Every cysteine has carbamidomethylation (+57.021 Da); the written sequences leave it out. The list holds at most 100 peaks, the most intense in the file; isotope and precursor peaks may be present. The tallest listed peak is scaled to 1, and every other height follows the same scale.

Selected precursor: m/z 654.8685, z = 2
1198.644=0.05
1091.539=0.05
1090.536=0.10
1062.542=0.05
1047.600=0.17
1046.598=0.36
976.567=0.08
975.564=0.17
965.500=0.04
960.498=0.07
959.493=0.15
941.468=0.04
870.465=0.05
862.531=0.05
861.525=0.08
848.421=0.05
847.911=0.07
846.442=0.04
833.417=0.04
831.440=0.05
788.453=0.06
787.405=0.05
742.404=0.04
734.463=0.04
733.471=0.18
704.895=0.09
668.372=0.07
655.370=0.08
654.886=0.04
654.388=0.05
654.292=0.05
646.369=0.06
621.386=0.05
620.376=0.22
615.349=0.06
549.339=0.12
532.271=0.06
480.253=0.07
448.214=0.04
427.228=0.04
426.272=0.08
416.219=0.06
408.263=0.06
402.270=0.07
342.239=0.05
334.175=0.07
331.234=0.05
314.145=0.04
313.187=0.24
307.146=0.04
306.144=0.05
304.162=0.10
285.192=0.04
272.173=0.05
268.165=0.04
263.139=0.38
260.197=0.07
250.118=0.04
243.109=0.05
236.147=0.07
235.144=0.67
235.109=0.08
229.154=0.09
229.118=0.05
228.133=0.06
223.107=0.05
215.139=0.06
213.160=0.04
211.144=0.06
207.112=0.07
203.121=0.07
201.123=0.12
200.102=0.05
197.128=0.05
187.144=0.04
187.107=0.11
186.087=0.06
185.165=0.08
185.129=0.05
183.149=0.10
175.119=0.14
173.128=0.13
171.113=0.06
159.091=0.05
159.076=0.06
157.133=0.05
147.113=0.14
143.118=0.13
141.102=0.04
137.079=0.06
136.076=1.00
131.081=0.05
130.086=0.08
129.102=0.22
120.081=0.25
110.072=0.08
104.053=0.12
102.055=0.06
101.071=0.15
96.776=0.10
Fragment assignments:
m/z 101.07: imm(Q)
m/z 120.08: imm(F)
m/z 129.10: y1-H2O
m/z 130.09: y1-NH3
m/z 136.08: imm(Y)
m/z 137.08: imm(Y) M+1
m/z 147.11: y1
m/z 157.13: internal LA-CO
m/z 185.13: internal LA
m/z 186.09: internal AN
m/z 207.11: internal YA-CO
m/z 235.11: internal YA
m/z 235.14: a2
m/z 236.15: a2 M+1
m/z 243.11: internal NQ
m/z 260.20: y2
m/z 263.14: b2
m/z 313.19: internal QLA
m/z 314.15: internal ANQ
m/z 331.23: y3
m/z 334.18: b3
m/z 402.27: y4
m/z 427.23: internal ANQL
m/z 448.21: b4
m/z 549.34: y5
m/z 620.38: y6
m/z 861.53: y8
m/z 862.53: y8 M+1
m/z 975.56: y9
m/z 976.57: y9 M+1
m/z 1046.60: y10
m/z 1047.60: y10 M+1
First choice: VYANQLAFAALK
Certainty: near certain
Molecular formula: C62H97N15O16; Calculated mass: 1307.7238 Da; Precursor mass error: -1.0 ppm; Bonds covered: 9 of 11; Neutral mass: 1307.722 Da; Residues the ladder does not order: V1-Y2, Q5-L6

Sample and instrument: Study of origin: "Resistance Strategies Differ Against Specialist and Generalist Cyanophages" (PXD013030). Sample conditions: organism: Synechococcus; treatment: cyanophage infection. Proteins were proteolysed with trypsin. Spectra from Q Exactive, fragmentation method HCD.